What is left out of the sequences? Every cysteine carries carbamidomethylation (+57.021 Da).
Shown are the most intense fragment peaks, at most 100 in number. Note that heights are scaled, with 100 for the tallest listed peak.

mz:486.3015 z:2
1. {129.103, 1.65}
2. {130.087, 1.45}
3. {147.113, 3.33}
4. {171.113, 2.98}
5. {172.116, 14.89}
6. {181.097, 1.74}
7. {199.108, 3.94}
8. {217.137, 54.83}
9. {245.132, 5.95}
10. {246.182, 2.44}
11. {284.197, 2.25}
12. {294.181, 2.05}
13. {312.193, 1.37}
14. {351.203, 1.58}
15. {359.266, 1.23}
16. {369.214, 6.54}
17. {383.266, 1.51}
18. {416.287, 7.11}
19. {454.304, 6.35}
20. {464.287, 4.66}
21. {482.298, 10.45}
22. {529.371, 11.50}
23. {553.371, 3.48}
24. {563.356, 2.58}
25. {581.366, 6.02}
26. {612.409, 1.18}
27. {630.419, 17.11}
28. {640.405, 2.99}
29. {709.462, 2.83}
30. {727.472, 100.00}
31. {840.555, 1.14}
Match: MIPTIGLVK (0.99)
Molecular formula: C45H82N10O11S; Calculated monoisotopic mass: 970.5885 Da; Error: -0.1 ppm; Cleavages seen: 8 of 8; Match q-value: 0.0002; Protein match: Thioredoxin domain-containing protein 9 (LOC113491665, A0A7E5V8D0); Position in protein: 129-137; Neutral mass: 970.588 Da
Fragment assignments: y(7) at 727.47 | a(2) at 217.14 | y(6) at 630.42 | y(5) at 529.37 | internal-PTIGL at 482.30 | y(4) at 416.29 | internal-PTIG at 369.21 | internal-PTIGLV at 581.37 | b(2) at 245.13 | internal-PT at 199.11 | y(1) at 147.11 | internal-IG at 171.11 | y(7)-18 at 709.46 | y(2) at 246.18 | internal-IGL at 284.20 | internal-IPT-18 at 294.18 | internal-PT-18 at 181.10 | y(1)-18 at 129.10 | internal-IGLV at 383.27 | y(1)-17 at 130.09 | internal-IPT at 312.19 | y(3) at 359.27 | y(6)-18 at 612.41 | y(8) at 840.56

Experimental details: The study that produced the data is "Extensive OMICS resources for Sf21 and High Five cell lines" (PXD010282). The study's record names Spodoptera frugiperda and Trichoplusia ni. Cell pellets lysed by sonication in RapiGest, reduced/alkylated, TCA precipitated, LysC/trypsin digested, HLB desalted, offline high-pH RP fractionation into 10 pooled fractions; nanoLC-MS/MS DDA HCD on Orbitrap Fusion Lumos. Peptides were produced with trypsin as the protease. The peak lists were processed by MaxQuant, which moves fragments of known charge to their 1+ m/z.